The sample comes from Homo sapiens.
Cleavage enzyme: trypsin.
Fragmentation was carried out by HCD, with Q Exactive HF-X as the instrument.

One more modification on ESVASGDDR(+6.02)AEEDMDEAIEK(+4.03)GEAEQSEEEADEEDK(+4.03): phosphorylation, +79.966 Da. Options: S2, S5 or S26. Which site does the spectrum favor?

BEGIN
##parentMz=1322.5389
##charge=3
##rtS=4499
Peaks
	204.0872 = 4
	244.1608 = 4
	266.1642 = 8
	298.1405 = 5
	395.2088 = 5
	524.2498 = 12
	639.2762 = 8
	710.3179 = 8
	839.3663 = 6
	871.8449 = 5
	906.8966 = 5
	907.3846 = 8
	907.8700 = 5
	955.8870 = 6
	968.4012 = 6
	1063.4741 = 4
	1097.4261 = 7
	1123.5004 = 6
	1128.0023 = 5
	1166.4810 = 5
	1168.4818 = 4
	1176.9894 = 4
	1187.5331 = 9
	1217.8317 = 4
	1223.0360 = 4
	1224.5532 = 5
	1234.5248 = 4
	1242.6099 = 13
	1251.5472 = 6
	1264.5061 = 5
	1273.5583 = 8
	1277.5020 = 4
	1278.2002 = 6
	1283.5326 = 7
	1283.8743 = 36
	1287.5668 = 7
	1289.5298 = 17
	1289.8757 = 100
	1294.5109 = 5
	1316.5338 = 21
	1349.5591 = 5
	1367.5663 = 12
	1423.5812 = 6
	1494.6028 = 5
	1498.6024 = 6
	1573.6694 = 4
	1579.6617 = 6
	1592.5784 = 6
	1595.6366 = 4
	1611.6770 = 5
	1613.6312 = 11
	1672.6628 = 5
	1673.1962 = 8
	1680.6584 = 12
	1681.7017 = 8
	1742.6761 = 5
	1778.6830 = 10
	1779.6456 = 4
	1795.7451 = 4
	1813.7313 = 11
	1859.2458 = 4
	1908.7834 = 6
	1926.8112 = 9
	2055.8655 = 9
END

The site of modification is S26; the peptide is ESVASGDDR(+6.02)AEEDMDEAIEK(+4.03)GEAEQS(+79.97)EEEADEEDK(+4.03). Modification at S26 explains b13 at 1367.5663, b15 at 1613.6312 and b17 at 1813.7313; modification at S5 does not. The modification must be on S26, not on S2, to fit b13 at 1367.5663, b15 at 1613.6312 and b17 at 1813.7313.

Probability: 99%
Fragment ions:
- 266.16: y2
- 298.14: b3-H2O
- 395.21: y3
- 524.25: y4
- 639.28: y5
- 710.32: y6
- 839.37: y7
- 871.84: b16²⁺
- 906.90: y16-H3PO4²⁺
- 955.89: y16²⁺
- 968.40: y8
- 1063.47: y19-H3PO4²⁺
- 1097.43: y9
- 1123.50: b11
- 1128.00: y20-H3PO4²⁺
- 1166.48: y10-H3PO4
- 1168.48: y20-NH3²⁺
- 1176.99: y20²⁺
- 1187.53: b22²⁺
- 1223.04: b23²⁺
- 1234.52: y21²⁺
- 1287.57: b24²⁺
- 1289.88: precursor-H3PO4³⁺
- 1294.51: y11-H3PO4
- 1316.53: precursor-H2O³⁺
- 1349.56: b13-H2O
- 1367.57: b13
- 1423.58: y12-H3PO4
- 1494.60: y13-H3PO4
- 1498.60: b14
- 1579.66: b29-H3PO4²⁺
- 1592.58: y13
- 1595.64: b15-H2O
- 1611.68: y28-H3PO4²⁺
- 1613.63: b15
- 1672.66: b31-H3PO4²⁺
- 1680.66: y15-H3PO4
- 1742.68: b16
- 1813.73: b17
- 1859.25: b34-H3PO4²⁺
- 1908.78: b18-H2O
- 1926.81: b18
- 2055.87: b19